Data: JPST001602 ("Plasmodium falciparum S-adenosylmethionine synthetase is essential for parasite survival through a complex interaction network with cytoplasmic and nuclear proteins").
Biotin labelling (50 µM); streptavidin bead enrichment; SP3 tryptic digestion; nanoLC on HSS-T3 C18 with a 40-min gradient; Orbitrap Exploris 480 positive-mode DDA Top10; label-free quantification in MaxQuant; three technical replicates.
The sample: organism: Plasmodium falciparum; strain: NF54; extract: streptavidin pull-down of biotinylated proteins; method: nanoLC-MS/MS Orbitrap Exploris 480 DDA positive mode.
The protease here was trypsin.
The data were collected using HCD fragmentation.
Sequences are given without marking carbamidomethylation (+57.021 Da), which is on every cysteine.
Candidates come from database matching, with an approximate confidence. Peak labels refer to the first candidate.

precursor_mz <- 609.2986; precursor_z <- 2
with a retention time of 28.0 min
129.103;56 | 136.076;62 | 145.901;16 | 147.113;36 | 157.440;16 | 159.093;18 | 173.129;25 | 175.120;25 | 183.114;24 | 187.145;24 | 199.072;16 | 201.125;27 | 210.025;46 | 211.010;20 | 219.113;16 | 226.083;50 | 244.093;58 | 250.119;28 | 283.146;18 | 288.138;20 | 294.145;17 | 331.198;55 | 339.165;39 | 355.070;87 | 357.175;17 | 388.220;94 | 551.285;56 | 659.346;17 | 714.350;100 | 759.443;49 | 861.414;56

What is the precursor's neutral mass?
Take the m/z, subtract 1.00728, multiply what remains by 2, and you get 1216.583 Da.

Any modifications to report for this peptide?
No, nothing to report.

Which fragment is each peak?
y1-H2O: 129.103
imm(Y): 136.076
y1: 147.113
b2-H2O: 226.083
b2: 244.093
y3: 331.198
b3-H2O: 339.165
b3: 357.175
y4: 388.220
y5: 551.285
y6: 714.350
y7: 861.414

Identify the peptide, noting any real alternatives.
ENLFYYGPSK - confident, 99%

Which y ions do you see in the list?
y1, y3, y4, y5, y6 and y7.